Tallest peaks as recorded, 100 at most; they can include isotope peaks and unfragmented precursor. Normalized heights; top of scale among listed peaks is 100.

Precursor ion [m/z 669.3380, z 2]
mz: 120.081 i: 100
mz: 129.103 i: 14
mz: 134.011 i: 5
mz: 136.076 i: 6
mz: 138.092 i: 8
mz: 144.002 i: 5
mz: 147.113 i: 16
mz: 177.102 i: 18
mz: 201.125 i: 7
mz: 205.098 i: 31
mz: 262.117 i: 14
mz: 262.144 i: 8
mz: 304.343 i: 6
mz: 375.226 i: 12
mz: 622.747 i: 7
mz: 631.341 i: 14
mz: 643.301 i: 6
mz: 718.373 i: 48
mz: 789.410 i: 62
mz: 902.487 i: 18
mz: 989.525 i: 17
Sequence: FGGSSLASGAQLDK
Certainty: firm
Not ruled out: none
Calculated monoisotopic mass: 1336.6623 Da
Cleavages seen: 10 of 13
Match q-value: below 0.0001
Precursor neutral mass: 1336.661 Da
Order not shown by the fragments: F1-G2, G9-Q11
Peak identities: 147.11 is y1+, 262.14 is y2+, 375.23 is y3+, 631.34 is y6+, 718.37 is y7+, 789.41 is y8+, 902.49 is y9+, 989.53 is y10+, 205.10 is b2+, 262.12 is b3+, 129.10 is y1-H2O+, 177.10 is a2+, 201.13 is internal SL, 120.08 is F immonium

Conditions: Organism of origin: Bacillus subtilis subsp. subtilis str. 168. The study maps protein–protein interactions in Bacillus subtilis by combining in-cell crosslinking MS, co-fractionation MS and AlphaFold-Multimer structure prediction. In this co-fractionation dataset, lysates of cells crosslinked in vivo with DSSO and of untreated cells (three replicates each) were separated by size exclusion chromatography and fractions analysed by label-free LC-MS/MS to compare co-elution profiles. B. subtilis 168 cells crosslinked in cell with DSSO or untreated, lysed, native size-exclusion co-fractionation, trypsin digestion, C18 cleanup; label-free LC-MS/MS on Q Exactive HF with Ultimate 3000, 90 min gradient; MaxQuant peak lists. Conditions of this sample: strain: 168. The protease used was trypsin.